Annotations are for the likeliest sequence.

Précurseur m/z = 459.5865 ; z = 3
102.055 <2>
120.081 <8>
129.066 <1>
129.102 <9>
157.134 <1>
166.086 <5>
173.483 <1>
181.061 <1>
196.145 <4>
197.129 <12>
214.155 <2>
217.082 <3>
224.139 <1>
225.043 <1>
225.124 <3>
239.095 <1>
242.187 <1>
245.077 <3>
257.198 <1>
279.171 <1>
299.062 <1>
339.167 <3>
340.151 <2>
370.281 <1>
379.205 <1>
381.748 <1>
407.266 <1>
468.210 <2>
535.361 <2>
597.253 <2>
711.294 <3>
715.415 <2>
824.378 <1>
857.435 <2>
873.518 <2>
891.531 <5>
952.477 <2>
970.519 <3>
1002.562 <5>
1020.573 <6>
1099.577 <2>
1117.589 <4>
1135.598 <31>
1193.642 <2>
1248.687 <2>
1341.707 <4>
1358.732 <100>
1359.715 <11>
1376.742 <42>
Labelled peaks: y1 = 166.086, y2 = 279.171, y3 = 407.266, y4 = 535.361, y6++ = 381.748, y7 = 891.531, y8 = 1020.573, y9 = 1135.598, y9+++ = 379.205, y10 = 1248.687, y7-H2O = 873.518, y8-H2O = 1002.562, y9-H2O = 1117.589, b2-H2O = 224.139, b2-NH3 = 225.124, b3-H2O = 339.167, b3-NH3 = 340.151, b4-H2O = 468.210, b5-H2O = 597.253, b6-H2O = 711.294, b7-H2O = 824.378, b8-H2O = 952.477, a2 = 214.155, precursor = 1376.742, internal-LKK = 370.281, Imm-E = 102.055, Imm-F = 120.081
Sequence: QLDEENLKKIF - secure
Formula: C62H101N15O20
Bonds covered: 9 of 10
Source protein: Serine/threonine-protein kinase SIK3 (SIK3, Q9Y2K2)
Protein positions: 101-111

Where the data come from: Sampled organism(s): Homo sapiens. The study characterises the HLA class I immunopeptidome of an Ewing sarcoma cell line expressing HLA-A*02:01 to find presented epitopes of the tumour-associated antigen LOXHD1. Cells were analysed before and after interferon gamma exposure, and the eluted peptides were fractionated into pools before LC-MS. Experimental condition: run type: fraction series; strain: SK-N-MC expressing HLA-A*02:01; material: cells; health: Ewing sarcoma; treatment: untreated; extract: HLA class I peptides (bb7.2 immunoprecipitation); fraction: 4. The peptides under study were measured in the absence of a protease digestion step. The mass spectrometer was Orbitrap Fusion.